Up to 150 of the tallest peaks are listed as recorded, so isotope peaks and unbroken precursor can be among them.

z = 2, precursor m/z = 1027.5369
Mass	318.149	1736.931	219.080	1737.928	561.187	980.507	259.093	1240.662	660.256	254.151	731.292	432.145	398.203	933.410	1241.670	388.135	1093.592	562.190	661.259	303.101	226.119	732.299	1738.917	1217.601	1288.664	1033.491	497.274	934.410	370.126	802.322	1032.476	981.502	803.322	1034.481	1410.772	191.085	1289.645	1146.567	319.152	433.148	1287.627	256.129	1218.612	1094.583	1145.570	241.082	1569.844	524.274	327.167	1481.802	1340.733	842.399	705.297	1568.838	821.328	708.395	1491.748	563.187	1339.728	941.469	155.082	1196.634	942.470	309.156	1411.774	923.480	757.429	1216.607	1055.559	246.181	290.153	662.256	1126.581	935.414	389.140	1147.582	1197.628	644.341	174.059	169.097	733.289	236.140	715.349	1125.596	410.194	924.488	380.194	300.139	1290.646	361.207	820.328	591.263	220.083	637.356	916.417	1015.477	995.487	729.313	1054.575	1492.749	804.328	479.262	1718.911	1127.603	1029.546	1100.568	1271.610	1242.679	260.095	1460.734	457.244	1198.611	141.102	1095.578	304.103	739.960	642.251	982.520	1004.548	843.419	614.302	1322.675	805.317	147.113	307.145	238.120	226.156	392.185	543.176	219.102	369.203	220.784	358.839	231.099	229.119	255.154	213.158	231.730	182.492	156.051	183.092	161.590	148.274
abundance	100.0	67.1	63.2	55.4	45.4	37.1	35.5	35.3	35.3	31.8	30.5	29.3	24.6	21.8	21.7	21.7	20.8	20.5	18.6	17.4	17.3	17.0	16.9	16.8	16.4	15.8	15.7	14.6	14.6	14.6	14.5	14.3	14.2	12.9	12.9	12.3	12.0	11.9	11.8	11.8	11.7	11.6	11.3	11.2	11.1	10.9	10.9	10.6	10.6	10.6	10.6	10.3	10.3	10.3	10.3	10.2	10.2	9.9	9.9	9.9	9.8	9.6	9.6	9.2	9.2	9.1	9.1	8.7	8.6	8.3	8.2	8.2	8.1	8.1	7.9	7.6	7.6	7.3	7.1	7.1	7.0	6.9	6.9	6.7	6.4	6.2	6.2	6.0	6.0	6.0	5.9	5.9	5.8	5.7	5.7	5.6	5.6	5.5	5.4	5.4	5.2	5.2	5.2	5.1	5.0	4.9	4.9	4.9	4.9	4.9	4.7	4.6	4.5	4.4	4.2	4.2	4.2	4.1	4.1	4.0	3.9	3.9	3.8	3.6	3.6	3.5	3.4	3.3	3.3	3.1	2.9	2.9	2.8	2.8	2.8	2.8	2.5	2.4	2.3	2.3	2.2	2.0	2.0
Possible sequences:
#1 M(ox)AVPASAAVFLGSQALYDVK | 0.99
Modified residues: oxidation on M1 | Mass error: +1.9 ppm | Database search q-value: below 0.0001 | Neutral mass: 2053.059 Da | Order not shown by the fragments: M1-A2, P4-A5, S13-Q14
Annotation: 147.113 y1, 246.181 y2, 361.207 y3, 524.274 y4, 637.356 y5, 708.395 y6, 923.480 y8, 980.507 y9, 1093.592 y10, 1240.662 y11, 1339.728 y12, 1410.772 y13, 1481.802 y14, 1568.838 y15, 1736.931 y17, 219.080 b2, 318.149 b3, 715.349 b8, 1718.911 y17-H2O, 155.082 b2-CH4SO, 254.151 b3-CH4SO, 300.139 b3-H2O, 191.085 a2, 290.153 a3, 238.120 internal-PAS-H2O, 256.129 internal-PAS, 327.167 internal-PASA, 392.185 internal-LYD, 398.203 internal-PASAA, 497.274 internal-PASAAV, 220.083 b2 M+1, 255.154 b3-CH4SO M+1, 319.152 b3 M+1, 924.488 y8 M+1, 981.502 y9 M+1, 1241.670 y11 M+1, 1242.679 y11 M+2, 1340.733 y12 M+1, 1411.774 y13 M+1, 1569.844 y15 M+1, 1737.928 y17 M+1, 1738.917 y17 M+2

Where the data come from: The sample is from Fusarium graminearum. Sample details: extract: stress granule-enriched fraction. Digest: trypsin. Measurements were performed with Q Exactive as the instrument.